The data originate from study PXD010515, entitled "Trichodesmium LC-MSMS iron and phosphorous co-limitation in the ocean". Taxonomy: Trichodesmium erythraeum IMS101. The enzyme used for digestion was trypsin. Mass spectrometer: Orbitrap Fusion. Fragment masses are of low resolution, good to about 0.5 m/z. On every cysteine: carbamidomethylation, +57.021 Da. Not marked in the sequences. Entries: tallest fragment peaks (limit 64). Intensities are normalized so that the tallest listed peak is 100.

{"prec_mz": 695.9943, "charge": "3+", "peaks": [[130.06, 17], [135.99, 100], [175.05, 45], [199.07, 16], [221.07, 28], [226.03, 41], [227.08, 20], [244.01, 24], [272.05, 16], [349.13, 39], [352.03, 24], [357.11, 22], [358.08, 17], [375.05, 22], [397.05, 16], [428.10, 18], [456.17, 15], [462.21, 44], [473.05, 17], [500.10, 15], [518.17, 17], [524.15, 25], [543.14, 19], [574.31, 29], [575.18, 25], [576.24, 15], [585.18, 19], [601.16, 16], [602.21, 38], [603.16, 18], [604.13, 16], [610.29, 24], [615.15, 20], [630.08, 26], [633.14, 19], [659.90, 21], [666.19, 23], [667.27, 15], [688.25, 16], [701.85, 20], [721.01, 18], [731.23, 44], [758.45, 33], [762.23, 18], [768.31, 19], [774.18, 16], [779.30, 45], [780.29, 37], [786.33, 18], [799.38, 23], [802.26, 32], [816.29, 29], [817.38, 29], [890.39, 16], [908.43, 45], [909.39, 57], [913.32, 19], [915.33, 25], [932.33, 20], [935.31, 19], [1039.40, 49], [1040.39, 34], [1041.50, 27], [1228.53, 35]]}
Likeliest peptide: ENMFPQYEDEDLILTTK
P(correct): 99%
Formula: C92H140N20O33S
Precursor mass error: -0.1 ppm
Cleavages seen: 7 of 16
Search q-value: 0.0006
Protein's organism: Trichodesmium erythraeum
Neutral mass: 2084.961 Da
Peak annotations:
  349.13 y3+
  175.05 y3++
  462.21 y4+
  688.25 y6+
  932.33 y8+
  524.15 y9++
  244.01 b2+
  375.05 b3+
  1039.40 b8+
  130.06 y1-NH3+
  786.33 y7-NH3+
  226.03 b2-H2O+
  357.11 b3-H2O+
  601.16 b5-H2O+
  602.21 b5-NH3+
  633.14 b10-H2O++
  135.99 imm(Y)
  603.16 b5-NH3+ isotope
  1040.39 b8+ isotope